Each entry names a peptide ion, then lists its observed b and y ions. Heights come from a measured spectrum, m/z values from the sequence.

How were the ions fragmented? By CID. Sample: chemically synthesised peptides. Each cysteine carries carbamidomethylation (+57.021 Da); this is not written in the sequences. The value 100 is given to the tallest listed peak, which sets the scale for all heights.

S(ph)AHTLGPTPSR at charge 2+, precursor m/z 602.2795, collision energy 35
175.119 | 3 [y1+]
239.043 | 1 [b2+]
262.151 | 4 [y2+]
279.156 | 8 [y5++]
295.620 | 3 [b5++]
324.131 | 1 [b6++]
359.204 | 49 [y3+]
364.208 | 3 [y7++]
372.657 | 2 [b7++]
376.102 | 14 [b3+]
414.732 | 2 [y8++]
423.181 | 3 [b8++]
460.251 | 6 [y4+]
477.149 | 11 [b4+]
483.262 | 45 [y9++]
515.224 | 9 [b10++]
518.780 | 42 [y10++]
557.304 | 46 [y5+]
590.233 | 37 [b5+]
614.326 | 100 [y6+]
647.255 | 19 [b6+]
727.410 | 30 [y7+]
744.308 | 3 [b7+]
828.457 | 84 [y8+]
845.355 | 11 [b8+]
942.408 | 5 [b9+]
965.516 | 1 [y9+]
1029.440 | 4 [b10+]

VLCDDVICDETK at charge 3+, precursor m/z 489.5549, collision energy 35
147.113 | 4 [y1+]
213.160 | 9 [b2+]
246.619 | 4 [y4++]
326.634 | 11 [y5++]
373.190 | 4 [b3+]
377.203 | 19 [y3+]
383.176 | 30 [y6++]
432.710 | 7 [y7++]
547.737 | 2 [y9++]
603.244 | 37 [b5+]
627.753 | 28 [y10++]
652.261 | 65 [y5+]
684.294 | 11 [y11++]
702.313 | 100 [b6+]
765.345 | 19 [y6+]
815.397 | 17 [b7+]

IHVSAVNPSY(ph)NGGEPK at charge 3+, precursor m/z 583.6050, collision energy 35
244.166 | 6 [y2+]
251.150 | 4 [b2+]
304.182 | 1 [b6++]
350.219 | 3 [b3+]
361.203 | 5 [b7++]
373.208 | 1 [y3+]
409.730 | 4 [b8++]
430.230 | 7 [y4+]
437.251 | 1 [b4+]
453.246 | 9 [b9++]
466.181 | 1 [y8++]
487.251 | 3 [y5+]
508.288 | 5 [b5+]
514.708 | 100 [y9++]
571.729 | 58 [y10++]
574.760 | 29 [b10++]
601.294 | 7 [y6+]
607.356 | 15 [b6+]
631.782 | 2 [b11++]
656.782 | 2 [y12++]
660.293 | 2 [b12++]
688.803 | 2 [b13++]
700.298 | 2 [y13++]
721.399 | 46 [b7+]
749.832 | 4 [y14++]
753.325 | 15 [b14++]
801.851 | 3 [b15++]
818.452 | 3 [b8+]
844.324 | 12 [y7+]
931.356 | 2 [y8+]
1028.408 | 9 [y9+]

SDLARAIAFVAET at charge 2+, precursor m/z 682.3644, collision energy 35
249.108 | 4 [y2+]
320.145 | 15 [y3+]
419.214 | 19 [y4+]
473.261 | 2 [b9++]
522.795 | 15 [b10++]
524.793 | 2 [y10++]
543.289 | 2 [b5+]
558.314 | 18 [b11++]
566.282 | 32 [y5+]
581.335 | 2 [y11++]
614.326 | 10 [b6+]
622.835 | 100 [b12++]
637.319 | 22 [y6+]
638.848 | 5 [y12++]
727.410 | 27 [b7+]
798.447 | 29 [b8+]
821.440 | 1 [y8+]
945.515 | 46 [b9+]
1044.584 | 75 [b10+]
1115.621 | 23 [b11+]

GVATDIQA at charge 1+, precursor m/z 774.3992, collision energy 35
329.182 | 2 [b4+]
331.198 | 5 [y3+]
444.209 | 9 [b5+]
446.225 | 3 [y4+]
547.272 | 12 [y5+]
557.293 | 100 [b6+]
618.309 | 17 [y6+]
685.352 | 73 [b7+]

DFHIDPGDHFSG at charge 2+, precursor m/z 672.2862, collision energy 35
310.140 | 2 [y3+]
358.654 | 2 [y7++]
400.162 | 28 [b3+]
447.199 | 4 [y4+]
513.246 | 22 [b4+]
517.720 | 27 [b9++]
541.239 | 40 [y10++]
562.226 | 3 [y5+]
591.254 | 35 [b10++]
614.773 | 38 [y11++]
619.247 | 6 [y6+]
628.273 | 99 [b5+]
634.770 | 41 [b11++]
716.300 | 100 [y7+]
725.325 | 3 [b6+]
782.347 | 4 [b7+]
831.327 | 22 [y8+]
897.374 | 8 [b8+]
944.411 | 17 [y9+]
1034.433 | 8 [b9+]
1081.470 | 3 [y10+]

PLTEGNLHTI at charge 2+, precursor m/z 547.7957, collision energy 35
211.144 | 29 [b2+]
233.150 | 11 [y2+]
312.192 | 13 [b3+]
370.208 | 11 [y3+]
431.725 | 29 [b8++]
441.234 | 16 [b4+]
442.727 | 5 [y8++]
482.248 | 82 [b9++]
498.256 | 3 [b5+]
499.269 | 3 [y9++]
597.336 | 4 [y5+]
612.299 | 4 [b6+]
654.357 | 28 [y6+]
725.383 | 9 [b7+]
783.400 | 18 [y7+]
862.442 | 18 [b8+]
884.447 | 100 [y8+]
997.531 | 8 [y9+]

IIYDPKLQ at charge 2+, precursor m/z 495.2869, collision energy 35
147.076 | 2 [y1+]
227.175 | 30 [b2+]
260.160 | 3 [y2+]
365.710 | 2 [b6++]
382.203 | 5 [y6++]
388.255 | 1 [y3+]
390.239 | 5 [b3+]
422.252 | 8 [b7++]
438.745 | 4 [y7++]
485.308 | 33 [y4+]
505.266 | 5 [b4+]
600.335 | 12 [y5+]
602.318 | 2 [b5+]
730.413 | 3 [b6+]
763.398 | 100 [y6+]
843.497 | 6 [b7+]
876.483 | 2 [y7+]

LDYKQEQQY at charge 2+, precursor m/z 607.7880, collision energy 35
182.081 | 15 [y1+]
229.118 | 3 [b2+]
392.182 | 21 [b3+]
453.222 | 1 [b7++]
493.733 | 4 [y7++]
517.251 | 100 [b8++]
520.277 | 25 [b4+]
551.246 | 3 [y8++]
567.241 | 4 [y4+]
695.299 | 48 [y5+]
823.394 | 47 [y6+]
905.436 | 12 [b7+]
1033.495 | 82 [b8+]